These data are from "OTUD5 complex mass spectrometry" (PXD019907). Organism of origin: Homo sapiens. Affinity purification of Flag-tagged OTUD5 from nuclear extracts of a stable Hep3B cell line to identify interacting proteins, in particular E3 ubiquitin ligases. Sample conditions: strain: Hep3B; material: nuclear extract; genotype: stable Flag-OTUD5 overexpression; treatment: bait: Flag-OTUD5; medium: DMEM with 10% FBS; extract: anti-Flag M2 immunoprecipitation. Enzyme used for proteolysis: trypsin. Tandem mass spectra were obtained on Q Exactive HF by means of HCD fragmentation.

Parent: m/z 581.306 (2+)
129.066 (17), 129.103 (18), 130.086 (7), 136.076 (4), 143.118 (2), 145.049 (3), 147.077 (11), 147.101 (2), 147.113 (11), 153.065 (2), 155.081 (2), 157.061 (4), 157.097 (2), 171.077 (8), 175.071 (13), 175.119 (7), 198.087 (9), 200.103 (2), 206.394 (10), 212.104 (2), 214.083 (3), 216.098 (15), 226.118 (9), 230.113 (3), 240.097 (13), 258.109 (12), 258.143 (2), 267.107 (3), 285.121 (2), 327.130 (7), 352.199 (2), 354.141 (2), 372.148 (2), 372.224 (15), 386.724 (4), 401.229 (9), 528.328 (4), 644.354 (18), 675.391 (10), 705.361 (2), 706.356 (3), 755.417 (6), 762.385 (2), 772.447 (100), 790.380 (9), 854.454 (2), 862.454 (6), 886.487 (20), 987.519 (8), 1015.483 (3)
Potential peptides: {"SSTNPFRPQK": 0.99}
PTMs: none | Chemical formula: C50H80N16O16 | Theoretical neutral mass: 1160.5938 Da | Intensity explained: 71% | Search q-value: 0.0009 | Precursor neutral mass: 1160.597 Da | Order not shown by the fragments: P8-Q9
Peaks accounted for: 129.103 y1-H2O, 130.086 y1-NH3, 147.077 a2, 147.113 y1, 157.061 b2-H2O, 175.071 b2, 198.087 internal TN-H2O, 212.104 internal NP, 216.098 internal TN, 226.118 internal PQ, 258.109 b3-H2O, 258.143 y2-NH3, 372.148 b4-H2O, 372.224 y3, 386.724 y6(2+), 401.229 internal PFR, 528.328 y4, 675.391 y5, 755.417 y6-NH3, 762.385 a7, 772.447 y6, 790.380 b7, 886.487 y7, 987.519 y8, 1015.483 b9